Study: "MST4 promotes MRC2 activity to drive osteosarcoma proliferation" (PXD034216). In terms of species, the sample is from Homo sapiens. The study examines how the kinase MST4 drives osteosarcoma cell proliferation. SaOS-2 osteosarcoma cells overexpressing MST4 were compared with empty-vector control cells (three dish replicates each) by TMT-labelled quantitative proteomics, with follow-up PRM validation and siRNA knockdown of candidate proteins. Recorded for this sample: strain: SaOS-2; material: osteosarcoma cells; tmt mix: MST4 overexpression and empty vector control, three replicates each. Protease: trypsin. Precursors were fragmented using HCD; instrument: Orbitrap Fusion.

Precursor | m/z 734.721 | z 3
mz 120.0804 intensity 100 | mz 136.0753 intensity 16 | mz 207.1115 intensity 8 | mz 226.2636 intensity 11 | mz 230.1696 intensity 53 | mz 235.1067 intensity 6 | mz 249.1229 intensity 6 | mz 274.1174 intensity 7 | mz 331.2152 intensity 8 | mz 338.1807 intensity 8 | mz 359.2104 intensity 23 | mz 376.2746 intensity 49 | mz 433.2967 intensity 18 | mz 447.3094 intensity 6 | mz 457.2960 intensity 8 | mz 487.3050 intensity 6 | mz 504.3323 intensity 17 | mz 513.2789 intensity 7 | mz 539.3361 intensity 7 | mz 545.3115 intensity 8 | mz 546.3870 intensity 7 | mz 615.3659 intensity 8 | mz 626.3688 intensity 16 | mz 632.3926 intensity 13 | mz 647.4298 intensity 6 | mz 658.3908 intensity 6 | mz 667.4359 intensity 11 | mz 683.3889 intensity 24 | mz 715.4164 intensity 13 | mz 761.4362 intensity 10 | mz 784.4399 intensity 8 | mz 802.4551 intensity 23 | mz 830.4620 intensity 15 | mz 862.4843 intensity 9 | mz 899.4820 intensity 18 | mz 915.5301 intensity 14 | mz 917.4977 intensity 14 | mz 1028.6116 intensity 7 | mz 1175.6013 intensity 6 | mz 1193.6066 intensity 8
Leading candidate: (tmt)-EPGLGFSFEFTEQQK(tmt), probability 0.99
Modified residues: a TMT 6/10/11-plex tag on the N-terminus and a TMT 6/10/11-plex tag on K15; Molecular formula: C96[13C]8H154N20[15N]2O30; Calculated mass: 2201.1410 Da; Organism: Homo sapiens; Observed mass: 2201.141 Da
Explained peaks: 376.27 y1, 504.33 y2, 632.39 y3, 761.44 y4, 862.48 y5, 359.21 b1, 513.28 b3, 626.37 b4, 683.39 b5, 830.46 b6, 917.50 b7, 1193.61 b9, 487.31 y2-NH3, 615.37 y3-NH3, 899.48 b7-H2O, 1175.60 b9-H2O, 331.22 a1, 207.11 internal-FS-CO, 235.11 internal-FS, 249.12 internal-FT, 120.08 imm F, 230.17 cleaved tag